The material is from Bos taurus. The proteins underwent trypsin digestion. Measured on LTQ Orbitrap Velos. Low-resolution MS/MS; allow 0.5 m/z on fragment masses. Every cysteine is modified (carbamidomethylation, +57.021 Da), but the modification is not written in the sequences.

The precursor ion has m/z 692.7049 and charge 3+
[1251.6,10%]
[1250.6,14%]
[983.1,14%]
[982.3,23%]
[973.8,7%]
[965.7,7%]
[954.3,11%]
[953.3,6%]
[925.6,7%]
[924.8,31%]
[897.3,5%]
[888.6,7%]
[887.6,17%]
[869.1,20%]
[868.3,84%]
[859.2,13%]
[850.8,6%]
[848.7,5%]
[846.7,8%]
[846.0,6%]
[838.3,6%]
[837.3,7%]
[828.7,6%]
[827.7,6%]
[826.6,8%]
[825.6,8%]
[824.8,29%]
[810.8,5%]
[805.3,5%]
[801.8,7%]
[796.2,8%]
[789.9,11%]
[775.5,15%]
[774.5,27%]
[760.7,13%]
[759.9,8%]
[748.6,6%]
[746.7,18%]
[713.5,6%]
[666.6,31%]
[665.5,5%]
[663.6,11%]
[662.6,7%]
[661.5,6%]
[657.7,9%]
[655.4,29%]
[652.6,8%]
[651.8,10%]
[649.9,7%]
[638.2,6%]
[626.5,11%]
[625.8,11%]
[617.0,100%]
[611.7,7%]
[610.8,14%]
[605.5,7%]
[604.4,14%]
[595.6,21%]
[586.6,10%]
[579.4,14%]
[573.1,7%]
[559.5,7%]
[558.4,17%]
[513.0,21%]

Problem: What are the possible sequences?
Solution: IDISGVKIPEHLTDTYFK [almost certain]

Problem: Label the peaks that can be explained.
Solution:
513.0 y8++
558.4 y4
559.5 y4 13C
579.4 y15+++
586.6 b11-H2O++
595.6 b11++
617.0 y16+++ or y10-H2O++
625.8 y10++
651.8 b12++
655.4 y5-H2O or y17+++
713.5 b7
746.7 y12++
759.9 b14++
774.5 y6
775.5 y6 13C
796.2 y13++
824.8 y14++
826.6 b8
859.2 y15-H2O++
868.3 y15++
887.6 y7
888.6 y7 13C
924.8 y16++
965.7 b17++
982.3 y17++
1250.6 y10
1251.6 y10 13C